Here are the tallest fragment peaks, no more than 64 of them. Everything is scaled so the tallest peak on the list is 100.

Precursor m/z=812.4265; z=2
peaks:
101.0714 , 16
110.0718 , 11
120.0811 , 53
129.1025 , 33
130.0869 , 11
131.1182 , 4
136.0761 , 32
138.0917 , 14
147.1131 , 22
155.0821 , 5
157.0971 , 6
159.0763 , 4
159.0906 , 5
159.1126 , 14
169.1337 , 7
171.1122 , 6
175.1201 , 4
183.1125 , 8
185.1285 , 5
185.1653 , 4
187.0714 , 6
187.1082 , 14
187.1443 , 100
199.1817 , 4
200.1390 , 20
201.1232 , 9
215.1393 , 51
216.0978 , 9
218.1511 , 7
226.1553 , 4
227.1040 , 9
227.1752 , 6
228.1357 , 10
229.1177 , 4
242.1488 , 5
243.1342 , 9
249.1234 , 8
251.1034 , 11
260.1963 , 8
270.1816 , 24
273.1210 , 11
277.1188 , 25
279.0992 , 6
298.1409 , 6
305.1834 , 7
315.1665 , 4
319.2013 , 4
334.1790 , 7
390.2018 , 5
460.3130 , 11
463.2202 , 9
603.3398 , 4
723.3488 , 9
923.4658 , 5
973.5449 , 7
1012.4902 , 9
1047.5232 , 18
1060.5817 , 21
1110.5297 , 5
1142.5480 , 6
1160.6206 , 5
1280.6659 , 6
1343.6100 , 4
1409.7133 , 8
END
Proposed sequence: TLEGYSADDLVTVLK
Confidence: almost certain
Modifications: none; Chemical formula: C72H118N16O26; Calculated monoisotopic mass: 1622.8403 Da; Matched intensity: 41%; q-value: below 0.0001; Protein's organism: Bacillus subtilis
Identified fragments:
m/z 129.1025: y1-18
m/z 130.0869: y1-17
m/z 136.0761: immonium Y
m/z 147.1131: y1
m/z 187.1443: a2
m/z 215.1393: b2
m/z 260.1963: y2
m/z 460.3130: y4
m/z 463.2202: internal LEGY
m/z 973.5449: y9
m/z 1060.5817: y10
m/z 1280.6659: y12
m/z 1409.7133: y13

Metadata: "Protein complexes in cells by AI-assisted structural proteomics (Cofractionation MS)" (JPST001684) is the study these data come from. The sample analysed here came from Bacillus subtilis subsp. subtilis str. 168. Experimental condition: strain: 168. Digestion protease: trypsin. MS/MS acquired on Q Exactive.